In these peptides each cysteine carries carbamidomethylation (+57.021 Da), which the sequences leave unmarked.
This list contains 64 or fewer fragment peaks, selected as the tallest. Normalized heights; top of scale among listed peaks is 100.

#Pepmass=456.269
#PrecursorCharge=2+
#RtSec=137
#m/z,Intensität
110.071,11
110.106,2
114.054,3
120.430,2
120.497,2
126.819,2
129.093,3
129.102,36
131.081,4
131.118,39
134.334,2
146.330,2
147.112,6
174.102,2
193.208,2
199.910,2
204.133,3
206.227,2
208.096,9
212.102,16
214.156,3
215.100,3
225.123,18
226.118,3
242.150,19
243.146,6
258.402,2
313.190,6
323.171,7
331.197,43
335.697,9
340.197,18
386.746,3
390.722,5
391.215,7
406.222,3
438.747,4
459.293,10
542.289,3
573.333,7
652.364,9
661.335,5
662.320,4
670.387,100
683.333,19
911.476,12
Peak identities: 147.11 y1, 331.20 y3, 459.29 y4, 573.33 y5, 670.39 y6, 335.70 y6++, 242.15 b2, 129.10 y1-H2O, 390.72 y7-H2O++, 391.22 y7-NH3++, 225.12 b2-NH3, 214.16 a2, 212.10 int PN, 226.12 int QP, 243.15 int NK, 340.20 int PNK
First choice: LQPNKPSK
Confidence: secure
Elemental formula: C40H70N12O12; Intensity explained: 64%; Bonds covered: 5 of 7; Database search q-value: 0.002; Neutral mass: 910.523 Da

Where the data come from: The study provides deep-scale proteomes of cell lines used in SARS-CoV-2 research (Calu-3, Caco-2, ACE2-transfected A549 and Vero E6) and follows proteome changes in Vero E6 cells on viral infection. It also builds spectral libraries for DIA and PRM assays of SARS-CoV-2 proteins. Proteins were cut into peptides with trypsin. MS instrument: Orbitrap Fusion Lumos.